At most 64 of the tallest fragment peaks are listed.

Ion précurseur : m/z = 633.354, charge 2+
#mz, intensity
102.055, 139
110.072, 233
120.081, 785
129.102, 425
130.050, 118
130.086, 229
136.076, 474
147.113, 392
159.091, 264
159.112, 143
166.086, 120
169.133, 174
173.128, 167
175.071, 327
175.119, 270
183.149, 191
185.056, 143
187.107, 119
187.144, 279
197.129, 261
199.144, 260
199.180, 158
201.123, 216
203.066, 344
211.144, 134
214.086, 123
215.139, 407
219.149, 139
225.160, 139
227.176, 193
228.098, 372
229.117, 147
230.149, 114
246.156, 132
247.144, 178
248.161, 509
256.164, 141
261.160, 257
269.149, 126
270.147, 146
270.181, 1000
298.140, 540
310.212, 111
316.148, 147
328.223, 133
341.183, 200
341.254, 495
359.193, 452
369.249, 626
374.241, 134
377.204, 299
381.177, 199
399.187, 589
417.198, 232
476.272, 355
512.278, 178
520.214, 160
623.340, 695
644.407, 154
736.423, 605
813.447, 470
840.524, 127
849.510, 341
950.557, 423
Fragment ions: y1 147.113, y2 248.161, y3 377.204, y4 476.272, y5 623.340, y6 736.423, y7 849.510, y8 950.557, b2 203.066, b3 316.148, b4 417.198, y1-H2O 129.102, y1-NH3 130.086, y2-H2O 230.149, y3-H2O 359.193, b2-H2O 185.056, b3-H2O 298.140, b4-H2O 399.187, a2 175.071, internal SL-CO 173.128, internal LT-CO 187.144, internal LT-H2O 197.129, internal LI-CO 199.180, internal SL 201.123, internal LT 215.139, internal FV-CO 219.149, internal LI 227.176, internal VE 229.117, internal FV 247.144, internal IF 261.160, internal LTL-H2O 310.212, internal LTL 328.223, internal LIF 374.241, Imm-E 102.055, Imm-F 120.081
Candidate: DSLTLIFVETK
Certainty: very strong
Chemical formula: C58H96N12O19 | Matched intensity: 60% | Bond coverage: 9 of 10 | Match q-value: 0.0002 | Observed mass: 1264.693 Da

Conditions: Sample species: Drosophila melanogaster. Proteins were cut into peptides with trypsin. Note that the data were acquired on Q Exactive with HCD fragmentation.